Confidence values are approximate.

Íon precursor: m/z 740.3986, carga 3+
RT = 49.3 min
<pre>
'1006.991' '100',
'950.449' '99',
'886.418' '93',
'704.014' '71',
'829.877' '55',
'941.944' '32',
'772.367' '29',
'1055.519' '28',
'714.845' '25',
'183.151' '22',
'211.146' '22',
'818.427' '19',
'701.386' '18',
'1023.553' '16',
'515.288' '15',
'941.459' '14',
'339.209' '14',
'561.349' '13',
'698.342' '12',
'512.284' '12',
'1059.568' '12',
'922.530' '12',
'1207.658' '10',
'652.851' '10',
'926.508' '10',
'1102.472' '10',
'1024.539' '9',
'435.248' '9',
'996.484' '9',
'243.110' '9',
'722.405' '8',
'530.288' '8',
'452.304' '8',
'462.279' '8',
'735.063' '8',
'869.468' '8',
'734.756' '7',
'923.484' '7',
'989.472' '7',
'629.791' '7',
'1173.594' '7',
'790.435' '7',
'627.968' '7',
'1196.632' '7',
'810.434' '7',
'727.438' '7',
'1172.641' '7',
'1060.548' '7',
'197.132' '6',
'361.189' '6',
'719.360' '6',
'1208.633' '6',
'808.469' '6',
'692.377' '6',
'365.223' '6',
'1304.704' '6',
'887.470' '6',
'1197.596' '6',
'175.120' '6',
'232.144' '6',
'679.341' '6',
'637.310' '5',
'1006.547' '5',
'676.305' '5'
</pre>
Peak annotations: 515.288 -> y5, 869.468 -> y9, 435.248 -> y9++, 926.508 -> y10, 1023.553 -> y11, 512.284 -> y11++, 1207.658 -> y13, 1304.704 -> y14, 652.851 -> y14++, 701.386 -> y15++, 1060.548 -> y22++, 197.132 -> b2, 365.223 -> b4, 462.279 -> b5, 561.349 -> b6, 818.427 -> b8, 1196.632 -> b12, 1006.547 -> y11-NH3, 692.377 -> y15-H2O++, 790.435 -> a8
Likeliest peptide: VPPAPVPC(+57.02)PPPSPGPSAVPSSPK
Chance of being right: 99%
Theoretical neutral mass: 2218.1456 Da
Precursor error: +12.8 ppm
Bond coverage: 12 of 22
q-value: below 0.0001
Protein's organism: Homo sapiens
Order taken from the database: P3-A4, P7-C8, P11-S12, P15-V18, P19-K23

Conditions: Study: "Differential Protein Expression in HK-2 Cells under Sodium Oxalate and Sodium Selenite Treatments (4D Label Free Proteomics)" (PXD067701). This one is from Homo sapiens. Recorded for this sample: strain: HK-2; material: cells. The digest was prepared with trypsin. Fragment spectra were generated by HCD and measured on Q Exactive.